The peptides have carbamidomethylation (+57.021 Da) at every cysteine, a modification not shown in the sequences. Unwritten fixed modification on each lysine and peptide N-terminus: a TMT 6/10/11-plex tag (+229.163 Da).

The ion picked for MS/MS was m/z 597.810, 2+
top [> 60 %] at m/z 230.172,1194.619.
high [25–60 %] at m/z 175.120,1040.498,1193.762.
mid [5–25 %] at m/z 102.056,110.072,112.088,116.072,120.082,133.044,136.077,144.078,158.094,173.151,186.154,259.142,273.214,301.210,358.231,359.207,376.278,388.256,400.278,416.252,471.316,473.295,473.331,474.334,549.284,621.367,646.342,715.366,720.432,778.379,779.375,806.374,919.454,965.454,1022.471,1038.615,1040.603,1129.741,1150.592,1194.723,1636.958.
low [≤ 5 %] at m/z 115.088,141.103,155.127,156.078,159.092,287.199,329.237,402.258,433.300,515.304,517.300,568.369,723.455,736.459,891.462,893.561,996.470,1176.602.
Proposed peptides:
#1 WTECLTR (high, 98%)
Elemental formula: C49[13C]4H84N13[15N]O15S | Cleavages seen: 6 of 6 | Specificity: one end was not made by the enzyme | Residues the ladder does not order: none
Assignments: 102.06 = Imm-E, 112.09 = Imm-R-NH3, 133.04 = Imm-C(cam), 158.09 = y1-NH3, 159.09 = Imm-W, 175.12 = y1, 230.17 = intact tag, 259.14 = y2-NH3, 388.26 = a1, 416.25 = b1, 517.30 = b2, 549.28 = y4, 646.34 = b3, 778.38 = a4, 779.38 = y6, 806.37 = b4, 891.46 = a5, 919.45 = b5, 1194.62 = precursor

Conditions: The sample was prepared from Cupriavidus necator H16. Sample conditions: strain: H16; material: cells. Digestion of the proteins employed trypsin. Note that the instrument was Q Exactive. Peaks come from MaxQuant's processed lists, in which most multiply charged fragments are given as 1+.